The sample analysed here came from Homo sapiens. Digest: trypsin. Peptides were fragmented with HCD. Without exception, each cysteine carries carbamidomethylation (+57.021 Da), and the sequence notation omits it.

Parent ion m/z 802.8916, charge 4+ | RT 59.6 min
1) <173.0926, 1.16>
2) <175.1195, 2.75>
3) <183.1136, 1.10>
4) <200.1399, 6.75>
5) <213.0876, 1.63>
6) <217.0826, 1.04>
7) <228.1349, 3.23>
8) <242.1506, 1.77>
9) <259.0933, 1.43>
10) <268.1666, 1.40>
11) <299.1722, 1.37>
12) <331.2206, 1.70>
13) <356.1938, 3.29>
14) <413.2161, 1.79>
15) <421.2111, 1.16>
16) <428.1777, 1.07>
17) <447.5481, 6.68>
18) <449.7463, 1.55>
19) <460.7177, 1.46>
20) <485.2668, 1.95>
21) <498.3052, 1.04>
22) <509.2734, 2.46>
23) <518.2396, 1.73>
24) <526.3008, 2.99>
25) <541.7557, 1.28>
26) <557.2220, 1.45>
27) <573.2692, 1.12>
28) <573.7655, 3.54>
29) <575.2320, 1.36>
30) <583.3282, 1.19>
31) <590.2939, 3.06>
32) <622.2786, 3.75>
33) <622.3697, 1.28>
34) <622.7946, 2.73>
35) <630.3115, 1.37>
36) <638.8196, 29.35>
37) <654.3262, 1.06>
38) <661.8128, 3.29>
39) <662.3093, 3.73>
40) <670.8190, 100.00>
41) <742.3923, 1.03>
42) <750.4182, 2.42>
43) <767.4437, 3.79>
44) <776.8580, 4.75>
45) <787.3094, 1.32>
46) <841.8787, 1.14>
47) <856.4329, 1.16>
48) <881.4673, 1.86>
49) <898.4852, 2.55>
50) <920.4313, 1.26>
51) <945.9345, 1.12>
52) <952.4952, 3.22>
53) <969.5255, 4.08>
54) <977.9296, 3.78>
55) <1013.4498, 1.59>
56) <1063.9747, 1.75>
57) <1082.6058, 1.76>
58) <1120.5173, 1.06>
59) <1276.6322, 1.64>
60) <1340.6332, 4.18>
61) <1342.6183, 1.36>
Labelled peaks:
y11^2	670.8190
y11-CH4SO^2	638.8196
a2	200.1399
y11^3	447.5481
y13^2	776.8580
y11	1340.6332
b9	969.5255
b7	767.4437
y17^2	977.9296
y11-NH3^2	662.3093
y9^2	573.7655
y11-H2O^2	661.8128
b3	356.1938
b2	228.1349
b9-NH3	952.4952
b5	526.3008
y1	175.1195
b8	898.4852
b5-NH3	509.2734
b7-NH3	750.4182
b4	413.2161
int. LQ	242.1506
b10	1082.6058
y19^2	1063.9747
y13^3	518.2396
y2	331.2206
y11-CH4SO	1276.6322
int. PD	213.0876
y18^2	1013.4498
y7^2	460.7177
int. EE	259.0933
int. LQG	299.1722
y7	920.4313
int. TA	173.0926
int. PPPE	421.2111
y7-CH4SO	856.4329
y17-CH4SO^2	945.9345
y20^2	1120.5173
a5	498.3052
int. SE	217.0826
Best candidate: NLQGLLQMAITAGSEEPDPPPEPM[Oxidation]SEERR
ID confidence: almost certain, 99%
PTMs: oxidation on M24
Monoisotopic mass: 3207.5176 Da
Mass error: +6.1 ppm
Intensity explained: 87%
Cleavages seen: 16 of 28
Protein's organism: Homo sapiens